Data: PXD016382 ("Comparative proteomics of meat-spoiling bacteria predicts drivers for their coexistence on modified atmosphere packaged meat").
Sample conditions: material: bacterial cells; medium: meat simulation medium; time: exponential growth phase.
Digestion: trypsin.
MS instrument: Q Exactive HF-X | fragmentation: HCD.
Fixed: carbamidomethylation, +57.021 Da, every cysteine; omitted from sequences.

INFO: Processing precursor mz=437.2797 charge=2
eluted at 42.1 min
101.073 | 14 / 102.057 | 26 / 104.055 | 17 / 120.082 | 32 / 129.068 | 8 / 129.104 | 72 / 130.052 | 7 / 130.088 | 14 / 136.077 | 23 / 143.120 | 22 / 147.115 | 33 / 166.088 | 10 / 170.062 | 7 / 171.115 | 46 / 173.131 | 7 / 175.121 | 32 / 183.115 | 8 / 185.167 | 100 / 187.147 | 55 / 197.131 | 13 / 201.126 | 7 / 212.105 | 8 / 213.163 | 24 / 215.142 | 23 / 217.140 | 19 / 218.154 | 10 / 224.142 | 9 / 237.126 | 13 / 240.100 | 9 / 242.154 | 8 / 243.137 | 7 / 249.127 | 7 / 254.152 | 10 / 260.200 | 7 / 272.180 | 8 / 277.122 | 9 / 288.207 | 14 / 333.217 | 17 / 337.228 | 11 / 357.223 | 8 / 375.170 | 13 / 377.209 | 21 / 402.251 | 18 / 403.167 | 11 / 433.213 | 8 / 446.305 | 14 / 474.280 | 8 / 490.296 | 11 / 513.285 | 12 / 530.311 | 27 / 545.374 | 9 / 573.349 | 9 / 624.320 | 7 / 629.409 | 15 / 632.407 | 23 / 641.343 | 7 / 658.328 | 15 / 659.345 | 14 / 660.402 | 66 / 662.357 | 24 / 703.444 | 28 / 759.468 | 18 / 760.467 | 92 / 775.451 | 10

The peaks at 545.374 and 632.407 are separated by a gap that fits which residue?
The gap amounts to 87.033; the matching residue is serine (S) at residue mass 87.032.

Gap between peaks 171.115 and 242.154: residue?
Subtraction gives 71.039, which matches the residue mass of alanine (A) (71.037).

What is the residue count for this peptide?
Its length is 9 residues.

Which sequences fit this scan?
LGASVLSVK
Match probability: 99%

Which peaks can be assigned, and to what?
129.104 y1-H2O | 130.088 y1-NH3 | 143.120 a2 | 147.115 y1 | 171.115 b2 | 215.142 y4-NH3 2+ | 224.142 b3-H2O | 242.154 b3 | 333.217 y3 | 446.305 y4 | 545.374 y5 | 632.407 y6 | 703.444 y7 | 760.467 y8

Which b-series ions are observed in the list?
b2 and b3.

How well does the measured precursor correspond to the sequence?
m/z (calc) = 437.2738; error = +13.4 ppm.

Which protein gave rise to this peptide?
Ethanolamine utilization microcompartment protein EutL (eutL, A0AAW9JWE1, Carnobacterium maltaromaticum), residues 6 to 14.

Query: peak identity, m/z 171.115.
The annotation at m/z 171.115 is b2, which stands for the first 2 residues (LG), charge 1+.